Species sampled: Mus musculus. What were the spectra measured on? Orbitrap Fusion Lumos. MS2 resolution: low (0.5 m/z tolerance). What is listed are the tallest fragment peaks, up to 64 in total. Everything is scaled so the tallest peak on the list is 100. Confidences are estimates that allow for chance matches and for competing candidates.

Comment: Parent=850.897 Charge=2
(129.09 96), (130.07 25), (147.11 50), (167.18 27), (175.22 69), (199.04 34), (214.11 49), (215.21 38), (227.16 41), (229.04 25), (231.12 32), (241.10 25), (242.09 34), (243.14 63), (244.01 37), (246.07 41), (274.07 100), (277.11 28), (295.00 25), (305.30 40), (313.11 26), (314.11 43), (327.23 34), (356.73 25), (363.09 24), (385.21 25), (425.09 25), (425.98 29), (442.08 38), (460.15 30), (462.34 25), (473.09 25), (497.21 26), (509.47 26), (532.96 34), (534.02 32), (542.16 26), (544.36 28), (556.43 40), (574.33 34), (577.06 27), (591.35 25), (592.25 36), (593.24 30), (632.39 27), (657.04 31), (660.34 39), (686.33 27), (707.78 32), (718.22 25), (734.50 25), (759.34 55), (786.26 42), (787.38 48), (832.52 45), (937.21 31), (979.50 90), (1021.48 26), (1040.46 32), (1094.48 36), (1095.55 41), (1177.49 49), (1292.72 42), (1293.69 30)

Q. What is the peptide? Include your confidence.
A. TDKDM[+15.9949]DGYVSGLEVR [99%]

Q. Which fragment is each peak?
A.
175.22 y1
199.04 b2-H2O
274.07 y2
385.21 y3-H2O
442.08 b4-H2O
460.15 b4
660.34 y6
759.34 y7
979.50 y9
1094.48 y10

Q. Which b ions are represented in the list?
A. b4.

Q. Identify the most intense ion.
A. m/z 274.07 corresponds to y2, i.e. the last 2 residues (VR), charge 1+.

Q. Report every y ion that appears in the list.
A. y1, y2, y6, y7, y9 and y10.

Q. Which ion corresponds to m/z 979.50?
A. m/z 979.50 is assigned as y9, that is, the last 9 residues (GYVSGLEVR), charge 1+.